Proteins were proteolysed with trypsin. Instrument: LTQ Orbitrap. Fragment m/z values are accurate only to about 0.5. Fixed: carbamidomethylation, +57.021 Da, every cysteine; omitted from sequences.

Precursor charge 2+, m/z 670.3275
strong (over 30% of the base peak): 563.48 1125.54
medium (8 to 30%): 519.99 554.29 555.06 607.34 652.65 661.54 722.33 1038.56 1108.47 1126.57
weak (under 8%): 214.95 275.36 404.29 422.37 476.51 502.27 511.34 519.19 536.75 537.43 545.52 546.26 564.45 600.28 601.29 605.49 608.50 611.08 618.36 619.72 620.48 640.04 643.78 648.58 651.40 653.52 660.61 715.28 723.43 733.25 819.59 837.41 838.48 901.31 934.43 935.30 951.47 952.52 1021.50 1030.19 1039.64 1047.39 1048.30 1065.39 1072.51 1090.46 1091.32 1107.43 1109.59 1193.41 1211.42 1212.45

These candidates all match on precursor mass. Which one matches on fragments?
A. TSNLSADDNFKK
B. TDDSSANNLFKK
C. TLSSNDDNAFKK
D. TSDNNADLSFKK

TLSSNDDNAFKK, labeled C. b and y ions with a match: 9 for A, 5 for B, 17 for C and 7 for D.

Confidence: 0.99
Peak assignments:
  275.36 y2
  404.29 y3-18
  422.37 y3
  519.99 y9^2+
  554.29 y10-18^2+
  563.48 y10^2+
  600.28 b6-18
  607.34 y5
  608.50 y5 13C
  618.36 b6
  619.72 y11^2+
  661.54 precursor-18^2+
  715.28 b7-18
  722.33 y6
  723.43 y6 13C
  733.25 b7
  837.41 y7
  838.48 y7 13C
  934.43 y8-17
  951.47 y8
  952.52 y8 13C
  1021.50 y9-17
  1038.56 y9
  1039.64 y9 13C
  1047.39 b10-18
  1107.43 y10-18
  1108.47 y10-17
  1109.59 y10-17 13C
  1125.54 y10
  1126.57 y10 13C
  1193.41 b11